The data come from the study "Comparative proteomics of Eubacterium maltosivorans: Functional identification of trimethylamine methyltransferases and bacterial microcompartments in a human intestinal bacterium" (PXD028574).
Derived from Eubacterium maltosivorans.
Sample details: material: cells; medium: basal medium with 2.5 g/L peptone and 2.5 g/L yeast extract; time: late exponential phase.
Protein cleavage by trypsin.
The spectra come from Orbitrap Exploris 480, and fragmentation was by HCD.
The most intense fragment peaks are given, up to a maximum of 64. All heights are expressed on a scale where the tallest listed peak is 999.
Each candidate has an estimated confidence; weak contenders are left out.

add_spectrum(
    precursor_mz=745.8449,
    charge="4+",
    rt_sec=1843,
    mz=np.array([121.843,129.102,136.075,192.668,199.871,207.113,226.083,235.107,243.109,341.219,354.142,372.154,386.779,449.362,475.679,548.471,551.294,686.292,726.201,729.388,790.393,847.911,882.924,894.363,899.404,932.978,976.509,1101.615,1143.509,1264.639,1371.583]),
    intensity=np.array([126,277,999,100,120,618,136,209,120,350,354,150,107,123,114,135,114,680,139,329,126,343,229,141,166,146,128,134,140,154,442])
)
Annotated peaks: 136.075 imm. Y, 686.292 y11^2, 207.113 a2, 1371.583 y11, 341.219 y3, 129.102 y1-H2O, 235.107 b2, 1143.509 y9
Best match: YAEEALKYNLDGLEPMEDYEEHPPK
ID confidence: tentative
Could also be: none